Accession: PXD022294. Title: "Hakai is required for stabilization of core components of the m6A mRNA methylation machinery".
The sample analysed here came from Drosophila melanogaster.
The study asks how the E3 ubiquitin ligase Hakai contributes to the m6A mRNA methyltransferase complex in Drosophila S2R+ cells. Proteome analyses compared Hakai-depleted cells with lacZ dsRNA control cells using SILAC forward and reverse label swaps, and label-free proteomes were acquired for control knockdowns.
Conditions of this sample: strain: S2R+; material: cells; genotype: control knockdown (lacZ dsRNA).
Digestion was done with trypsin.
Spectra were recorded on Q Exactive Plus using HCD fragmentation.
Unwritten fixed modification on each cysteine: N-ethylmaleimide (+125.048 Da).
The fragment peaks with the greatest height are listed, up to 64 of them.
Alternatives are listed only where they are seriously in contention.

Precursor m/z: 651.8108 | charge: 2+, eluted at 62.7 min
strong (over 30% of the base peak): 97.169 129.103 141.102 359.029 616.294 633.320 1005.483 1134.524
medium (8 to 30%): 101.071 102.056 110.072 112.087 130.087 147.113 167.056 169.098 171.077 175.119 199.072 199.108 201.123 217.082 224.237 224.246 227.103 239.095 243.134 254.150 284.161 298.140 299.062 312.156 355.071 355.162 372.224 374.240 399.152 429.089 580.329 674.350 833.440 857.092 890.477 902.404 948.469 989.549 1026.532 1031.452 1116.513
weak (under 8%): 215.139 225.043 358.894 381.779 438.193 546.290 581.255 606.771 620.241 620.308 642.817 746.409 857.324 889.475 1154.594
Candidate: APEGDSISGDNLK [confident, 99%]
Calculated monoisotopic mass: 1301.6099 Da
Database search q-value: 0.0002
Measured neutral mass: 1301.607 Da
Peak labels: 147.113 y1+; 374.240 y3+; 546.290 y5+; 633.320 y6+; 746.409 y7+; 833.440 y8+; 948.469 y9+; 1005.483 y10+; 1134.524 y11+; 616.294 y12++; 169.098 b2+; 298.140 b3+; 355.162 b4+; 129.103 y1-H2O+; 130.087 y1-NH3+; 1116.513 y11-H2O+; 141.102 a2+; 399.152 PEGD internal; 102.056 Imm-E